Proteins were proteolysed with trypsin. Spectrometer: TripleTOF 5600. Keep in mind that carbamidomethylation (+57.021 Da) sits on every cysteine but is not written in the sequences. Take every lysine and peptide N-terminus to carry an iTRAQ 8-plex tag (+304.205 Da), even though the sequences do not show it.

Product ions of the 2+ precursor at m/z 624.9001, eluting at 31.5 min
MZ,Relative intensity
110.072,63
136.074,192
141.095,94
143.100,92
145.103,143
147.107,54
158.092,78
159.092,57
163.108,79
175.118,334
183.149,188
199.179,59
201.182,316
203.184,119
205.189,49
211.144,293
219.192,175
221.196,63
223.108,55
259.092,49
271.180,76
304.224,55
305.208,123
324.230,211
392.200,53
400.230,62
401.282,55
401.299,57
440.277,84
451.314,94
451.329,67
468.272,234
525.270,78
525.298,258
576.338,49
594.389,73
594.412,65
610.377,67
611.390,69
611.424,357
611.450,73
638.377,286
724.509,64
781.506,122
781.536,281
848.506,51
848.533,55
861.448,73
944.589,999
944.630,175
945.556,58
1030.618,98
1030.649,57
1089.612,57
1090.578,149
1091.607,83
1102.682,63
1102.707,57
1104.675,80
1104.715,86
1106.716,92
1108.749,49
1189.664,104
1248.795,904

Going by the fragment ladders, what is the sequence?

Taking the precursor at m/z 624.9001 with its charge of 2+, we get a neutral mass of 1247.786 Da.

y ladder, starting at 19.018 for water plus a proton, read from the C-terminus:
y1 175.118: +156.100 = R
y3 401.282: +226.164 = maybe L/I + L/I
y5 611.424: +210.142 = perhaps L/I + P (order unknown)
y6 724.509: +113.085 = L/I
y7 781.536: +57.027 = G
Gap from the last y ion to MH+: 467.26 = Y with the terminal +304.21

b ions: N-terminus first, starting mass one proton (1.007):
b1 468.272: +467.265 = Y with the terminal +304.21
b2 525.298: +57.026 = G
b3 638.377: +113.079 = L/I
b5 848.506: +210.129 = perhaps L/I + P (order unknown)
How far from the last b ion to MH+ minus water? 382.28 = residues not identified by this step

That gives YGL<gap 210.129><gap 226.164>R; these steps do not settle the rest. I and L are not distinguished.

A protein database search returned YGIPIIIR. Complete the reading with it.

Gap 210.129 -> PI (210.137)
Gap 226.164 -> II (226.168)
Its calculated mass is 1247.791 Da, and the precursor gives 1247.786.

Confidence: 0.98
Labelled peaks:
- 175.12: y1
- 401.28: y3
- 611.42: y5
- 724.51: y6
- 781.54: y7
- 468.27: b1
- 525.30: b2
- 638.38: b3
- 848.51: b5
- 158.09: y1-NH3
- 271.18: y2-NH3
- 594.39: y5-NH3
- 440.28: a1
- 610.38: a3
- 1248.80: p
- 136.07: immonium Y
- 305.21: tag ion